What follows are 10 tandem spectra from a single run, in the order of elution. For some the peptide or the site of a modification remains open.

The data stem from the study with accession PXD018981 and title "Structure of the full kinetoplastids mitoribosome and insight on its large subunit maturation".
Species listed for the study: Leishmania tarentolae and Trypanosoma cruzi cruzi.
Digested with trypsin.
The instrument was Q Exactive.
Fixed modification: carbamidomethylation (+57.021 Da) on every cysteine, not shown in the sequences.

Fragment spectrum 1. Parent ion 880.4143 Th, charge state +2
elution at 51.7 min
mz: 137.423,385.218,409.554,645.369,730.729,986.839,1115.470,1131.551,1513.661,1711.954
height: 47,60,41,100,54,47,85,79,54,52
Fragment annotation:
- 645.369: y6
- 1131.551: y12
- 385.218: b3 +RID
- 1115.470: b11
Best match: RIDEDEGGGADAVTAQR
How sure: toss-up, 60%
Alternatives: nothing close

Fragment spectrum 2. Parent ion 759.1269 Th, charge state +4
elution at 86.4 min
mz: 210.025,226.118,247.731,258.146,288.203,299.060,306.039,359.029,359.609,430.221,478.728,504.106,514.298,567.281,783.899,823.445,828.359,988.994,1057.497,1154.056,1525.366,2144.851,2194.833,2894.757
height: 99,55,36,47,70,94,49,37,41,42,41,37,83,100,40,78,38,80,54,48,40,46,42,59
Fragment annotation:
- 288.203: y2 +LR
- 514.298: y4 +PE
- 823.445: y7 +AHT
- 783.899: y14 2+
- 988.994: y18 2+
- 430.221: b4
- 567.281: b5 +H
- 478.728: b8 2+ +FNQ
- 1057.497: b9 +T
- 226.118: PQ internal
Best match: RMAAHFNQTPQANSLAATHYAHTPELR
How sure: very likely, 90%
Alternatives: nothing close

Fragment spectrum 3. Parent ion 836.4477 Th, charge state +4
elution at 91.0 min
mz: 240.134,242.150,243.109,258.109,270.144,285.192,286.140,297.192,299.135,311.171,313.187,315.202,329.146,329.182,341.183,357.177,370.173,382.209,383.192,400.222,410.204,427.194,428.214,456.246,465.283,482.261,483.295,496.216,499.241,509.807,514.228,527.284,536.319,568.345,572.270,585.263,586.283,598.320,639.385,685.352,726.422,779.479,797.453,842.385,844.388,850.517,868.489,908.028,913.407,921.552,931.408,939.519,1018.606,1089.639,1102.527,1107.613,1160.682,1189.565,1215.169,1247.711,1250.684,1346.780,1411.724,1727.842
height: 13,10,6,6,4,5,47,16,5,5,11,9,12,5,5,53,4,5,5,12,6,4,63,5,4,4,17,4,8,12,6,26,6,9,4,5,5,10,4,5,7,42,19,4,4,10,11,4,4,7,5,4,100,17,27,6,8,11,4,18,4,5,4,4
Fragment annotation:
- 315.202: y3 +PAK
- 483.295: y5 +PA
- 242.150: y5 2+
- 779.479: y8 +PAK
- 850.517: y9 +A
- 921.552: y10 +A
- 1018.606: y11 +P
- 509.807: y11 2+
- 1089.639: y12 +A
- 1160.682: y13 +A
- 1247.711: y14 +S
- 1346.780: y15 +V
- 908.028: y20 2+
- 1107.613: y25 2+
- 1215.169: y28 2+ +GSA
- 1250.684: y29 2+ +A
- 286.140: b3 +DVA
- 357.177: b4 +A
- 428.214: b5 +A
- 527.284: b6 +V
- 598.320: b7 +A
- 685.352: b8 +S
- 297.192: y3-H2O
- 410.204: b5-H2O
- 329.182: a4
- 400.222: a5
- 240.134: AAP internal
- 258.109: AAD internal
- 311.171: AAAP internal
- 313.187: VAAA internal
- 329.146: AADA internal
- 465.283: PAKPA internal
- 536.319: PAAPAK internal
- 568.345: PAKTAV internal
Best match: DVAAAVASGTAGSAADAAAPAKTAVSAAPAAPAKPAPAK
How sure: near certain, 99%
Alternatives: nothing close

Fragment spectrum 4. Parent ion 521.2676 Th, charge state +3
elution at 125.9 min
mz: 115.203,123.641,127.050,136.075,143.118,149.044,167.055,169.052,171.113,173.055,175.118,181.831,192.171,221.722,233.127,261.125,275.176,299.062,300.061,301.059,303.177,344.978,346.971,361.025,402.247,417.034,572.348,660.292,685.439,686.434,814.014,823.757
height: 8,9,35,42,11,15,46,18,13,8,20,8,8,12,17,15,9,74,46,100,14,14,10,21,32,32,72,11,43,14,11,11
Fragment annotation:
- 175.118: y1 +R
- 303.177: y2 +Q
- 402.247: y3 +V
- 572.348: y5 +GL
- 685.439: y6 +I
- 173.055: b2 +GD
- 136.075: immonium Y
Best match: GDSDEPYIIGLVQR
How sure: very likely, 90%
Alternatives: nothing close

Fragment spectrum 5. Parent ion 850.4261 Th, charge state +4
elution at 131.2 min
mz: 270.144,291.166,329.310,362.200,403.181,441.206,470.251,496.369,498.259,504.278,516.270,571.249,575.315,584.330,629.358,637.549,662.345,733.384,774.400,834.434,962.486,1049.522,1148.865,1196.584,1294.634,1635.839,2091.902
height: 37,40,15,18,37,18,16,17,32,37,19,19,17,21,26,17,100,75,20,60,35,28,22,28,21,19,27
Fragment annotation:
- 291.166: y3 +SGK
- 362.200: y4 +A
- 504.278: y6 +AA
- 575.315: y7 +A
- 662.345: y8 +S
- 733.384: y9 +A
- 834.434: y10 +T
- 962.486: y12 +GA
- 1049.522: y13 +S
- 403.181: b4
- 516.270: b5 +L
- 629.358: b6 +L
- 270.144: b3-H2O
- 498.259: b5-H2O
- 774.400: b7-H2O
Best match: STVDLLYYPLEENAERNAAVTSGATASAAAASGK
How sure: very likely, 90%
Alternatives: nothing close

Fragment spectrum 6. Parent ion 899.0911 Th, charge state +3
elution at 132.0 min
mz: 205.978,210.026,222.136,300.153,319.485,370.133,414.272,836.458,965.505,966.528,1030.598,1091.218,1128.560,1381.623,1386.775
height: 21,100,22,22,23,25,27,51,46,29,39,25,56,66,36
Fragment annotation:
- 836.458: y7
- 965.505: y8 +E
- 1128.560: y9 +Y
- 1381.623: b11
- 300.153: EVA internal
Best match: STFPFRWNTEDWYEYEVAKAR
How sure: toss-up, 60%
Alternatives: nothing close

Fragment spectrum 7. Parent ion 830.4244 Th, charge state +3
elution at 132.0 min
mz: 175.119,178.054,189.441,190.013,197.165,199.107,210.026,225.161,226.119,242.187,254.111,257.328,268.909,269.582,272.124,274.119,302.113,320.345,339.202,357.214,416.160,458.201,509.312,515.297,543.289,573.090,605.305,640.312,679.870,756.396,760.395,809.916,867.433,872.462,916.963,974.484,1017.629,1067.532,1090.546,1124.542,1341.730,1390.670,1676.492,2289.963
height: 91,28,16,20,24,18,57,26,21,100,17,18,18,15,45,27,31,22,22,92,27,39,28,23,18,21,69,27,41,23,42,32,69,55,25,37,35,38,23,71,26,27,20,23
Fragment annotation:
- 175.119: y1 +R
- 1017.629: y8
- 509.312: y8 2+
- 679.870: y11 2+ +PED
- 809.916: y13 2+ +EM
- 867.433: y14 2+ +D
- 916.963: y15 2+ +V
- 1124.542: y18 2+ +DWN
- 242.187: b2 +LK
- 357.214: b3 +D
- 543.289: b4 +W
- 756.396: b6 +NV
- 1341.730: y11-NH3
- 225.161: b2-NH3
- 339.202: b3-H2O
- 640.312: b5-NH3
- 1067.532: b18-H2O 2+
- 515.297: a4
- 274.119: DW-CO internal
- 302.113: DW internal
Best match: LKDWNVDEMPEDLLLRSPYR
How sure: very likely, 90%
Alternatives: nothing close

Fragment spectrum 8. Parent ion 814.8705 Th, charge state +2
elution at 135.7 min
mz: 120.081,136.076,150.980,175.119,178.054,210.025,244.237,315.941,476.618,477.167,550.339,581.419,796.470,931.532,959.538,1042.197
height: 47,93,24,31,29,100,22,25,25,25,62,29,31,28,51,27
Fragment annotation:
- 175.119: y1 +R
- 550.339: y4 +YLV
- 796.470: y6 +FV
- 959.538: y7 +Y
- 120.081: immonium F
- 136.076: immonium Y
Best match: EDDYM[+15.9949]YFVYLVR
How sure: very likely, 90%
Alternatives: nothing close

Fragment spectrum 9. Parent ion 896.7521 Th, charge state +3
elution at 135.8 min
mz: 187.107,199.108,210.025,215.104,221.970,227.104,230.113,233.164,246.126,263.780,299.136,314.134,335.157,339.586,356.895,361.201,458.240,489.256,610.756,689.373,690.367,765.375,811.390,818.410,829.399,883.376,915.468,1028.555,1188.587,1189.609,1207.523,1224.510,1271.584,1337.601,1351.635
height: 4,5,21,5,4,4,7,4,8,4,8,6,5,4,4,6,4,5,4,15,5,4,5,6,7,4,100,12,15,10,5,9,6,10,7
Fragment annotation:
- 361.201: y2 +WR
- 489.256: y3 +Q
- 689.373: y5 +SL
- 818.410: y6 +E
- 915.468: y7 +P
- 458.240: y7 2+
- 1028.555: y8 +L
- 1188.587: y9 +C
- 1351.635: y10 +Y
- 215.104: b2 +VD
- 1224.510: b11
- 1337.601: b12 +L
- 187.107: a2
- 199.108: PE-CO internal
- 227.104: PE internal
- 314.134: PES internal
Best match: VDGDSWKDYGTLYCLPESLQWR
How sure: very likely, 90%
Alternatives: nothing close

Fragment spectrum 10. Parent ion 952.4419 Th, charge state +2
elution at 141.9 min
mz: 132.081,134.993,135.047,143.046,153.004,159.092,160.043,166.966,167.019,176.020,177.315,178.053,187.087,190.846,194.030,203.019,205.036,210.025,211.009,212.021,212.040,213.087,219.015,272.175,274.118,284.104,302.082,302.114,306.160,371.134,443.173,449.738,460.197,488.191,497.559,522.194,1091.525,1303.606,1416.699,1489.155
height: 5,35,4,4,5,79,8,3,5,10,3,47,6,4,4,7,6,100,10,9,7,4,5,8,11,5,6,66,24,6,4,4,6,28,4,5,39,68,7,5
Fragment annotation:
- 306.160: y2 +MR
- 1091.525: y9
- 1303.606: y11 +PD
- 1416.699: y12 +L
- 302.114: b2 +DW
- 488.191: b3 +W
- 284.104: b2-H2O
- 274.118: a2
- 460.197: a3
- 213.087: PD internal
- 159.092: immonium W
Best match: DWWLPDPMLEVTDMR
How sure: very likely, 90%
Alternatives: nothing close